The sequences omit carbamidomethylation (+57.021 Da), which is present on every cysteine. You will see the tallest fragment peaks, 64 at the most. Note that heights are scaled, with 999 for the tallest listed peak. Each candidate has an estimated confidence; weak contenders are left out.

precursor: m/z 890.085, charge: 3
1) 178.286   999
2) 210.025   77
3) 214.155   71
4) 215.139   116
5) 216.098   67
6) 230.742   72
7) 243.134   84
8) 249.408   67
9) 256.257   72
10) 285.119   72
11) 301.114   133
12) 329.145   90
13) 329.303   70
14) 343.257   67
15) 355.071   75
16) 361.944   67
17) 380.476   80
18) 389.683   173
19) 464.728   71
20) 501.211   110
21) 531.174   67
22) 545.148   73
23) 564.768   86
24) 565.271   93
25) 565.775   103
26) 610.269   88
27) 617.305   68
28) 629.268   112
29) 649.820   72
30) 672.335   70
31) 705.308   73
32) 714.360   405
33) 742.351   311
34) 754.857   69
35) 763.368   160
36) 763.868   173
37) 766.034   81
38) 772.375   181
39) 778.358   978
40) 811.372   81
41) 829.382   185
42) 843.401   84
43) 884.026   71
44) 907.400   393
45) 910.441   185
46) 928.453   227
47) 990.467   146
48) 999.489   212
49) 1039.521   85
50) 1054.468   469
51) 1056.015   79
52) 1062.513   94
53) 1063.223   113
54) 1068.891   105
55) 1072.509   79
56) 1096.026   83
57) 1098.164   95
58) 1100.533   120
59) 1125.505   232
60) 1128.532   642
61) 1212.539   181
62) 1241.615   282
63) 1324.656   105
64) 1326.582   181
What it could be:
1. AYHEQLSVAEITNSAFEPANMM[Oxidation]AK	0.55
2. AYHEQLSVAEITNSAFEPANM[Oxidation]MAK	0.45
The site of the modification is ambiguous.
Protein match: Tubulin alpha chain (TTHERM_00558620, I7M9N6); Position in protein: 281-304; Neutral mass: 2667.233 Da
Matched peaks (best match): 215.139 [int(IT)], 216.098 [int(TN)], 243.134 [int(EI)], 389.683 [y7++], 464.728 [b8++], 501.211 [b4+], 564.768 [b10++], 565.271 [b10++ iso1], 565.775 [b10++ iso2], 610.269 [y5+], 617.305 [y6-CH4SO+], 629.268 [b5+], 705.308 [y13-H2O++], 714.360 [a6+], 742.351 [b6+], 763.368 [b14-H2O++], 763.868 [b14-H2O++ iso1], 772.375 [b14++], 778.358 [y7+], 811.372 [b7-H2O+], 829.382 [b7+], 843.401 [y8-CH4SO+], 907.400 [y8+], 910.441 [b8-H2O+], 928.453 [b8+], 990.467 [y9-CH4SO+], 999.489 [b9+], 1054.468 [y9+], 1100.533 [a10+], 1125.505 [y10+], 1128.532 [b10+], 1212.539 [y11+], 1241.615 [b11+], 1324.656 [b12-H2O+], 1326.582 [y12+]

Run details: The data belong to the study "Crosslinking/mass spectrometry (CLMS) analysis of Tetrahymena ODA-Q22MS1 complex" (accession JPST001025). Recorded for this sample: run type: fraction series; organism: Tetrahymena; material: purified outer dynein arm-Q22MS1 complex; treatment: crosslinked with BS3; fraction: SEC fraction 6. Protease for the digest: trypsin. MS/MS acquired on Orbitrap Fusion Lumos.